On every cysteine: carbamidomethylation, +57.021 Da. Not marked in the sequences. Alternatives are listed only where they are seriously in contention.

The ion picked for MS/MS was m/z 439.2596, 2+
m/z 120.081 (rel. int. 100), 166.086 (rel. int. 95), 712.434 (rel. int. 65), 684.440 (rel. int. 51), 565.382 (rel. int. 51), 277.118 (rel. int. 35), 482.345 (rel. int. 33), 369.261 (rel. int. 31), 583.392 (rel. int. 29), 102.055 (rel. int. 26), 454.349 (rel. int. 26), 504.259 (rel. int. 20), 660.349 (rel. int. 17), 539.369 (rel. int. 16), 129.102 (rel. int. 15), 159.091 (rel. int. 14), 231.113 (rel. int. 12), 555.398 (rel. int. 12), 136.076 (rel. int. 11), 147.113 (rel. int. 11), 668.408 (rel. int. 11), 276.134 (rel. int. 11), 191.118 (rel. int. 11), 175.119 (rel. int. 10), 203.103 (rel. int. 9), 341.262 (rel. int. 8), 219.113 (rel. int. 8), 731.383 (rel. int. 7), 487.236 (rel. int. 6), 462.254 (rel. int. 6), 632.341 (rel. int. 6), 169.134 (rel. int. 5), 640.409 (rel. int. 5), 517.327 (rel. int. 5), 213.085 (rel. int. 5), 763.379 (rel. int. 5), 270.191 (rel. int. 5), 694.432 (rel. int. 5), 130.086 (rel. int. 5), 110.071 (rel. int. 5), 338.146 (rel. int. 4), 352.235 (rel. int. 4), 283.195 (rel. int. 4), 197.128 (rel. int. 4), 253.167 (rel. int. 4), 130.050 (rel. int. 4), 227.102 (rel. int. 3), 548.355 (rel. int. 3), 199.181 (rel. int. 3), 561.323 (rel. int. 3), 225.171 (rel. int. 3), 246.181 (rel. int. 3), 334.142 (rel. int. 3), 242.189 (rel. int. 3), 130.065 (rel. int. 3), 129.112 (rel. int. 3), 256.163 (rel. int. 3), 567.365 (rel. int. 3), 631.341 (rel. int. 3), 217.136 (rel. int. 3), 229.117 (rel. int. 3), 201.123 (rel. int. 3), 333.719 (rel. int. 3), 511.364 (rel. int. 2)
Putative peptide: RIVITEF
Conf.: 0.95
Elemental formula: C41H68N10O11
Monoisotopic mass: 876.5069 Da
Precursor mass error: -2.6 ppm
Explained intensity: 66%
Organism: Homo sapiens
Precursor neutral mass: 876.505 Da
Termini: one end was not made by the enzyme
Order not fixed by the main ion series: R1-I2
Marked peaks:
166.086,y1 +F
270.191,b2 +RI
369.261,b3 +V
482.345,b4 +I
583.392,b5 +T
712.434,b6 +E
277.118,y2-H2O
253.167,b2-NH3
352.235,b3-NH3
565.382,b5-H2O
283.195,b5-H2O++
129.112,a1
341.262,a3
454.349,a4
555.398,a5
684.440,a6
102.055,imm E
120.081,imm F

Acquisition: This one is from Homo sapiens. The sample: material: retinal pigment epithelium, organelle-enriched fraction; clinical group: early AMD (Minnesota Grading System stage 2). The protease used was trypsin. Spectra from Orbitrap Fusion Lumos.